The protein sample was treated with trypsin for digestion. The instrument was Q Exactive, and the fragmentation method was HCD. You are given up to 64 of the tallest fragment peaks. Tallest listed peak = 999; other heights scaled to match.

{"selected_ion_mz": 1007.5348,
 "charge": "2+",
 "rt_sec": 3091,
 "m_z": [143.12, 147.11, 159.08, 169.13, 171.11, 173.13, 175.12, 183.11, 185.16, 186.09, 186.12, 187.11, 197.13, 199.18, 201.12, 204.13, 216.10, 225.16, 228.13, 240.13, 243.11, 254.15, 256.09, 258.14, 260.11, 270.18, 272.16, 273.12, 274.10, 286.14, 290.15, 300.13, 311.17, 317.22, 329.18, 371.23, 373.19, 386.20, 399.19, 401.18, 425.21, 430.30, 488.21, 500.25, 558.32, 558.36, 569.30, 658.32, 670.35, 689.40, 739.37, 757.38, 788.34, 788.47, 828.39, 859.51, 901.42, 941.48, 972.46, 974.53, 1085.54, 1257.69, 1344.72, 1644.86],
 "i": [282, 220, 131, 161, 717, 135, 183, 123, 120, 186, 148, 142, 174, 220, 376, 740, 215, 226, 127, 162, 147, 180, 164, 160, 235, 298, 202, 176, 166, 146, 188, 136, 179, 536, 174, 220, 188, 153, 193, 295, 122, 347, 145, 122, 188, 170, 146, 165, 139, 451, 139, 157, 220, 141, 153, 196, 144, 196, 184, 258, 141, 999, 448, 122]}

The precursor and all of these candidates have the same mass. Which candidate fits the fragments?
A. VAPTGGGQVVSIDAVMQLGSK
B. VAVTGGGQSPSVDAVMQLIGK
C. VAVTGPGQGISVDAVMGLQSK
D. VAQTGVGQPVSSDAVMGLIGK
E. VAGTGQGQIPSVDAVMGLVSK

Selected: B, VAVTGGGQSPSVDAVMQLIGK. Match counts for b and y ions: 2 for A, 17 for B, 4 for C, 6 for D and 5 for E.

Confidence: 0.99
Annotation: 147.11 y(1) +K; 204.13 y(2) +G; 317.22 y(3) +I; 430.30 y(4) +L; 558.36 y(5) +Q; 689.40 y(6) +M; 788.47 y(7) +V; 859.51 y(8) +A; 974.53 y(9) +D; 1257.69 y(12) +PSV; 1344.72 y(13) +S; 171.11 b(2) +VA; 270.18 b(3) +V; 371.23 b(4) +T; 670.35 b(8); 757.38 b(9) +S; 941.48 b(11) +PS; 186.12 y(2)-H2O; 187.11 y(2)-NH3; 739.37 b(9)-H2O; 143.12 a(2); 159.08 internal-TG; 173.13 internal-VT-CO; 183.11 internal-VT-H2O; 186.09 internal-GQ; 201.12 internal-VT; 216.10 internal-QS; 240.13 internal-VTG-H2O; 243.11 internal-GGQ; 254.15 internal-AVT-H2O; 258.14 internal-VTG; 260.11 internal-MQ; 272.16 internal-AVT; 273.12 internal-GQS; 286.14 internal-VDA; 300.13 internal-GGGQ; 329.18 internal-AVTG; 373.19 internal-MQL; 399.19 internal-PSVD